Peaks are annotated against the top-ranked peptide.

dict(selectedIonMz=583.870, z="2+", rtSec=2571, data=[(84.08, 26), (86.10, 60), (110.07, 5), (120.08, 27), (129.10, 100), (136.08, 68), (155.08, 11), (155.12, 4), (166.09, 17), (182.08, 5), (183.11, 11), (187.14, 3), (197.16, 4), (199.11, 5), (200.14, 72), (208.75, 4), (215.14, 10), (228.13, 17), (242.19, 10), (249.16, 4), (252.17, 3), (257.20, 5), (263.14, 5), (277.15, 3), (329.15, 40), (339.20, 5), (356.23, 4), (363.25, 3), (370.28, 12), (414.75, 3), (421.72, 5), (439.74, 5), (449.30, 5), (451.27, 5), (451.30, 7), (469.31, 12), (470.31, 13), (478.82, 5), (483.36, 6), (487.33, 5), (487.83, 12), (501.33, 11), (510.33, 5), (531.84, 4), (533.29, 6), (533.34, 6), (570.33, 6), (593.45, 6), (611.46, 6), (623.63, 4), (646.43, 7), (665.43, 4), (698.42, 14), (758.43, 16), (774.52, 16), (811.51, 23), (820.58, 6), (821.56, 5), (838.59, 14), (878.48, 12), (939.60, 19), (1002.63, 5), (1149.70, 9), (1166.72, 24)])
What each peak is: {"166.09": "y1 +F", "329.15": "y2 +Y", "570.33": "y4 +KI", "698.42": "y5 +K", "811.51": "y6 +L", "939.60": "y7 +K", "470.31": "y7++", "228.13": "b2 +NL", "356.23": "b3 +K", "469.31": "b4 +L", "363.25": "b6++ +KK", "838.59": "b7 +I", "501.33": "b8++ +Y", "277.15": "y4-NH3++", "339.20": "b3-NH3", "451.30": "b4-H2O", "820.58": "b7-H2O", "821.56": "b7-NH3", "200.14": "a2", "1166.72": "precursor", "242.19": "int LK", "257.20": "int KK", "370.28": "int KLK", "483.36": "int LKLK", "533.34": "int KKIY", "84.08": "immonium K-NH3", "86.10": "immonium L/I", "120.08": "immonium F", "136.08": "immonium Y"}
Match: NLKLKKIYF
Probability correct: 99%
Close rivals: nothing close
Molecular formula: C58H95N13O12; Matched intensity: 63%; Bonds covered: 7 of 8; Protein: NADPH oxidase 2 (CYBB, P04839); Location: 433-441; Residues whose order the peaks leave open: N1-L2

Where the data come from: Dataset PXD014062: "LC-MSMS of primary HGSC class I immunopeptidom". The sample was taken from Homo sapiens. Sample details: material: ovarian tumor tissue; clinical group: high-grade serous ovarian carcinoma; extract: MHC class I immunoprecipitated peptides (W6/32). Protease: none. The peptides were measured on Q Exactive HF.